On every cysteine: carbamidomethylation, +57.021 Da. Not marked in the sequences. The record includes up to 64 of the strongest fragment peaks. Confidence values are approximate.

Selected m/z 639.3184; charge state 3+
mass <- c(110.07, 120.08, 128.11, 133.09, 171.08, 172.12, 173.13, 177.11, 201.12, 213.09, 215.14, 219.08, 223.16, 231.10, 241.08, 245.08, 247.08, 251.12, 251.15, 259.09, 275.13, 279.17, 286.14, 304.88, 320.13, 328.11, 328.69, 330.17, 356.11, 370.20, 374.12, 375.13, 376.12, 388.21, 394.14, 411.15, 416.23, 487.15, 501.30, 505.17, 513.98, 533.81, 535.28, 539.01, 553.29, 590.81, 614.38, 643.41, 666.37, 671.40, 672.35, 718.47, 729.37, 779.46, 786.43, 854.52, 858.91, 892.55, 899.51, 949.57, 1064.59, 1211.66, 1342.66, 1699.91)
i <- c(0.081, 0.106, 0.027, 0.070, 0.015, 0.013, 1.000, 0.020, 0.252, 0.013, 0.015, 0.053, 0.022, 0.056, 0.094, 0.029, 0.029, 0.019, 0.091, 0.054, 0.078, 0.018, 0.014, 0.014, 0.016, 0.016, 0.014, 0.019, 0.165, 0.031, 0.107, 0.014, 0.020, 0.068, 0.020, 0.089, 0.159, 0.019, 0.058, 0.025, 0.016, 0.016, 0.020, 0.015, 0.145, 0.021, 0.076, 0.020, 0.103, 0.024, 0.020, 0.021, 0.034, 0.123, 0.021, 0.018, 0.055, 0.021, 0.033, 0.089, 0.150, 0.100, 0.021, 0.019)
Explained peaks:
279.17: y2
416.23: y3
553.29: y4
666.37: y5
779.46: y6
892.55: y7
949.57: y8
1064.59: y9
1211.66: y10
729.37: y12²⁺
201.12: b2
330.17: b3
535.28: y4-H2O
173.13: a2
219.08: internal-DM-CO
223.16: internal-LH-CO
231.10: internal-EE-CO
241.08: internal-EE-H2O
245.08: internal-ED
247.08: internal-DM
251.15: internal-LH
259.09: internal-EE
275.13: internal-HH
286.14: internal-DGL
320.13: internal-FDG
356.11: internal-EED-H2O
374.12: internal-EED
376.12: internal-EDM
388.21: internal-LHH
394.14: internal-DMF
501.30: internal-ILHH
110.07: Imm-H
120.08: Imm-F
Match: SLEEDMFDGLILHHLF
Reliability: 99%
Close rivals: none
Modifications: none; Precursor mass error: +7.7 ppm; Explained intensity: 81%; Backbone bonds with an ion: 12 of 15; Source protein: Gamma-parvin (PARVG, Q9HBI0); Location: 67-82; Measured neutral mass: 1914.933 Da; Order taken from the database: S1-L2, D5-M6, L15-F16

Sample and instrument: Organism: Homo sapiens. Fragmented using HCD.